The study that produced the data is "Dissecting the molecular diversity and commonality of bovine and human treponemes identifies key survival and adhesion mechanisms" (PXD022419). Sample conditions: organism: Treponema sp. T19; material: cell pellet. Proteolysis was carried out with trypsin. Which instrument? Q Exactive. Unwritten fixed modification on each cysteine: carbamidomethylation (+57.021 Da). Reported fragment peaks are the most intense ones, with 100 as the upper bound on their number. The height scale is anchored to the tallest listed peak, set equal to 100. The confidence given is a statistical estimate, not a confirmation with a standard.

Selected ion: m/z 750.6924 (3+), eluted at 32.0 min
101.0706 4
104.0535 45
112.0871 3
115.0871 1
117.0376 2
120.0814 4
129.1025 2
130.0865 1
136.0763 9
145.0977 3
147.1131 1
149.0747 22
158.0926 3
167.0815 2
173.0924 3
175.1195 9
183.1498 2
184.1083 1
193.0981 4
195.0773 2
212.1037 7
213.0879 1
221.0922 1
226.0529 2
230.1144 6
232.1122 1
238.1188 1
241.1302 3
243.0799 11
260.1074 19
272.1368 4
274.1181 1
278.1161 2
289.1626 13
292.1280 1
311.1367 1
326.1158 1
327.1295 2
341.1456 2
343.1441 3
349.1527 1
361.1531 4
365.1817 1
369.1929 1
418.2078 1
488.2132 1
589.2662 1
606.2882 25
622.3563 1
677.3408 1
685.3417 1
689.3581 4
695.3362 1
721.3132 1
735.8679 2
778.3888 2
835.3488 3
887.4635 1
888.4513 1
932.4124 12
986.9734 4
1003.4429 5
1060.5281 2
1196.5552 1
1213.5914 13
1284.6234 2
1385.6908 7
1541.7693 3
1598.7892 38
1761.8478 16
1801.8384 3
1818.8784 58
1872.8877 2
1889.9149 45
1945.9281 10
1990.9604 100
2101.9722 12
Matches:
#1 MQTAGYGATRPIAPNDTSENR: 99%
Mass error: +2.6 ppm | Bonds covered: 17 of 20 | Neutral mass: 2249.055 Da | Residues whose order the peaks leave open: M1-Q2, P11-I12, T17-S18
Annotation: y1 (175.1195); y2 (289.1626); y3 (418.2078); y5 (606.2882); y6 (721.3132); y7 (835.3488); y8 (932.4124); y9 (1003.4429); y11 (1213.5914); y12^2 (685.3417); y13^2 (735.8679); y14 (1541.7693); y15 (1598.7892); y16 (1761.8478); y17 (1818.8784); y18 (1889.9149); y19 (1990.9604); b2 (260.1074); b3 (361.1531); y1-NH3 (158.0926); y2-NH3 (272.1368); y4-NH3 (488.2132); y5-NH3 (589.2662); y11-NH3 (1196.5552); y17-NH3 (1801.8384); y18-NH3 (1872.8877); y19-H2O^2 (986.9734); y20-NH3 (2101.9722); b2-NH3 (243.0799); b3-H2O (343.1441); a2 (232.1122); int. TA-CO (145.0977); int. TA (173.0924); int. PN-CO (184.1083); int. GY-CO (193.0981); int. PN (212.1037); int. GY (221.0922); int. QT (230.1144); int. GYG (278.1161); int. AGY (292.1280); int. PND (327.1295); int. AGYG (349.1527); imm Q (101.0706); imm M (104.0535); imm R-NH3 (112.0871); imm Y (136.0763)